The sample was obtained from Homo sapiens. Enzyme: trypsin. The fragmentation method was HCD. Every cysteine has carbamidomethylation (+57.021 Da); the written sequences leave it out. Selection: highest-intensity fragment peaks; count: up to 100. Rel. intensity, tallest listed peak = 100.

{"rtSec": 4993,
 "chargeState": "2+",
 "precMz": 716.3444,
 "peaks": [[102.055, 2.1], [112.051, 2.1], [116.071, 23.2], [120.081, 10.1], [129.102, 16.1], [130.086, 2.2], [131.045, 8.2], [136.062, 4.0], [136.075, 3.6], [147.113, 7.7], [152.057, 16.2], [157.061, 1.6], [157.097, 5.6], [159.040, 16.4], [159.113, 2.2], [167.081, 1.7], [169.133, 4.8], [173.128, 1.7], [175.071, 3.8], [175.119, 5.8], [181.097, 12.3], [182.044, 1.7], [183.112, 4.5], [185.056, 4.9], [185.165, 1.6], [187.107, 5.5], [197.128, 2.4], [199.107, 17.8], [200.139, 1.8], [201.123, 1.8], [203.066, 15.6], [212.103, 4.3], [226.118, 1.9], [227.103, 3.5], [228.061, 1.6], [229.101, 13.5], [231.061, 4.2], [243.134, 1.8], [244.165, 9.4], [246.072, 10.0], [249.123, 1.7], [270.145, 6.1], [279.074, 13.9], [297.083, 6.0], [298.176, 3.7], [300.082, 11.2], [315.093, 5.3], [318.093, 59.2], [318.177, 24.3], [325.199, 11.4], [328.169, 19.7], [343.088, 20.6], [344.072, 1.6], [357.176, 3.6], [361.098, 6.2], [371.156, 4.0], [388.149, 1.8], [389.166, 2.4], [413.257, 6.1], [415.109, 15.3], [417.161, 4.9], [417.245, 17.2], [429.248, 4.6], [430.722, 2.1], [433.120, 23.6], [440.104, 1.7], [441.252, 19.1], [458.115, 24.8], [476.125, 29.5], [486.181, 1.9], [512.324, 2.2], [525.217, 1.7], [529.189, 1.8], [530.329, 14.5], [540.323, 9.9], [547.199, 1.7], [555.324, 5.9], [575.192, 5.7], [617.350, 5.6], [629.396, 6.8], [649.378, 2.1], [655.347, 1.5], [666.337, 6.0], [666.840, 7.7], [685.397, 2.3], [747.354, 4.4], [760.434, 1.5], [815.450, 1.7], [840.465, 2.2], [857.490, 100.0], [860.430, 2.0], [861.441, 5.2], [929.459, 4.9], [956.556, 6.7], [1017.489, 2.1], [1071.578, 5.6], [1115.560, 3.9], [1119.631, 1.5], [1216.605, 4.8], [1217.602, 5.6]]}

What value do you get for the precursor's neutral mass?
Mass (neutral) 1430.674 Da, computed as (m/z − 1.00728) × 2.

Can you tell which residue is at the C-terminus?
Lysine, symbol K.

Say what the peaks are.
y1 147.11
y3 318.18
y4 417.25
y5 530.33
y6 629.40
y7 760.43
y8 857.49
y8++ 429.25
y9 956.56
y10 1071.58
b1 159.04
b2 246.07
b3 361.10
b4 476.13
b5 575.19
y1-H2O 129.10
y1-NH3 130.09
y8-NH3 840.47
b2-H2O 228.06
b3-H2O 343.09
b4-H2O 458.12
a1 131.05
a5 547.20
internal SDD-H2O 300.08
internal SDD 318.09
internal VPM 328.17
internal SDDV 417.16
internal PMVL 441.25
internal PMVLV 540.32

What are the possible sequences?
  (carb)-DSDDVPMVLVGNK (prob. 99%)

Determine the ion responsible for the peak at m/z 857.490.
m/z 857.490 is labelled y8, which refers to the last 8 residues (PMVLVGNK), charge 1+.

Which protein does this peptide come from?
GTPase HRas (HRAS, P01112), residues 105 to 117; it is shared, with other genes numbering 1.

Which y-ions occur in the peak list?
y1, y3, y4, y5, y6, y7, y8, y9 and y10.